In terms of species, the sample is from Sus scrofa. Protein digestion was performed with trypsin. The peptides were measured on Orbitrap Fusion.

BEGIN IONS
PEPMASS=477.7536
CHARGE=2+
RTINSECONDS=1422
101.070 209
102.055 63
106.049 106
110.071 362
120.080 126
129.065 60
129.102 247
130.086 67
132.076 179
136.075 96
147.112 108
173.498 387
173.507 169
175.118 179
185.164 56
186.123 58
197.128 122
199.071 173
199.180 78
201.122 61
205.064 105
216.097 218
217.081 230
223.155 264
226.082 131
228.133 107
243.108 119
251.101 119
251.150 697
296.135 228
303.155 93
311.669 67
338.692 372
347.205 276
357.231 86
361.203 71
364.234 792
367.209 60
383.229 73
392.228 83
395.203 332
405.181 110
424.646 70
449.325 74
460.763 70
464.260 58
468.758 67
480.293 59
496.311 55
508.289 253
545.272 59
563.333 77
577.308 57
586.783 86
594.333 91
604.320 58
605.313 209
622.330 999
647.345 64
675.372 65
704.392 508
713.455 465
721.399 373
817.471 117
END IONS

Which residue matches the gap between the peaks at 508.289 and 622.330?
Here the gap is 114.041, a match for asparagine (N) with its residue mass of 114.043.

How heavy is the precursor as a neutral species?
With 1.00728 as the proton mass, (m/z − 1.00728) × 2 = 953.493 Da.

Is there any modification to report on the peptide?
The answer is no.

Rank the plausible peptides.
1) SAHVLNVQS (99%)

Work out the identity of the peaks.
m/z 106.049: y1
m/z 296.135: b3
m/z 395.203: b4
m/z 508.289: b5
m/z 622.330: b6
m/z 311.669: b6++
m/z 721.399: b7
m/z 361.203: b7++
m/z 216.097: y2-H2O
m/z 217.081: y2-NH3
m/z 604.320: b6-H2O
m/z 303.155: b6-NH3++
m/z 367.209: a4
m/z 480.293: a5
m/z 594.333: a6
m/z 464.260: HVLN internal
m/z 101.070: immonium Q
m/z 110.071: immonium H

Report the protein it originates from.
PDZ and LIM domain 7 (PDLIM7, A0A287B9H3), residues 356 to 364.